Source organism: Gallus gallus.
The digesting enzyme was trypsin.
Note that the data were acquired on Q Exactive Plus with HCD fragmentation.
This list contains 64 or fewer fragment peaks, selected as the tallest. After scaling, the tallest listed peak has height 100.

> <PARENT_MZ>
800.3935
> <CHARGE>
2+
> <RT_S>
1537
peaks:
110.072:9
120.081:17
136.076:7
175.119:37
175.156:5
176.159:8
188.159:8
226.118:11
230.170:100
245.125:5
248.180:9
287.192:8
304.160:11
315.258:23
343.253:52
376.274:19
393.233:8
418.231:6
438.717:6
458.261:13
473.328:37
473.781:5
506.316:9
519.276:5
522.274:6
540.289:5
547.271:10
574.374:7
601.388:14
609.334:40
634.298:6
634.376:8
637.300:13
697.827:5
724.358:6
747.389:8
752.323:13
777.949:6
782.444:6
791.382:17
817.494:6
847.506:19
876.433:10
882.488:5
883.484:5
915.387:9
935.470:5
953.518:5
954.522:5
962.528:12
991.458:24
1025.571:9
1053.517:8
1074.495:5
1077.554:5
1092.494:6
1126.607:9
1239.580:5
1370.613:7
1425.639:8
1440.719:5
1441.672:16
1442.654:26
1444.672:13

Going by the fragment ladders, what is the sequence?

The precursor at m/z 800.3935 with charge 2+ has a neutral mass of 1598.772 Da.

The y ions, taken from the C-terminus, build up from water plus a proton (19.018):
y1 175.119: +156.101 = R
y ion 609.334: +434.215 = an unresolved gap
y ion 724.358: +115.024 = D
y ion 1053.517: +329.159 = an unresolved gap
MH+ exceeds the last y ion by 546.26, corresponding to an unresolved gap

b fragments, read from the N-terminus, starting with one proton (1.007):
b1 287.192: +286.185 = G with the terminal +229.16
b2 418.231: +131.039 = M
b3 547.271: +129.040 = E
b4 634.298: +87.027 = S
b5 747.389: +113.091 = L/I
b6 876.433: +129.044 = E
b7 991.458: +115.025 = D
b8 1092.494: +101.036 = T
b9 1239.580: +147.086 = F
What is left from the last b ion to MH+ less water: 342.19 = possibly R + W (order not shown)

Across the two ladders, b 1239.580 to the complement of y 175.119: 186.09 = possibly W, or S + V (order not shown)

Partial sequence: [+229.1629]-GMESLEDTF[gap 186.09]R. Read L as L or I.

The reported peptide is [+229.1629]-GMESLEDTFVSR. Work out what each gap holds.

VS accounts for the 186.09 gap (calc. 186.100).
Calculated mass 1598.781 Da; observed 1598.772 Da.

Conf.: 90%
Peak assignments: immonium F 120.081, y1 175.119, cleaved tag 230.170, y2-NH3 245.125, b1 287.192, b2 418.231, a3 519.276, b3 547.271, y5 609.334, b4 634.298, y6 724.358, b5 747.389, parent-H2O^2 791.382, b6 876.433, b7 991.458, y9 1053.517, b8-H2O 1074.495, b8 1092.494, b9 1239.580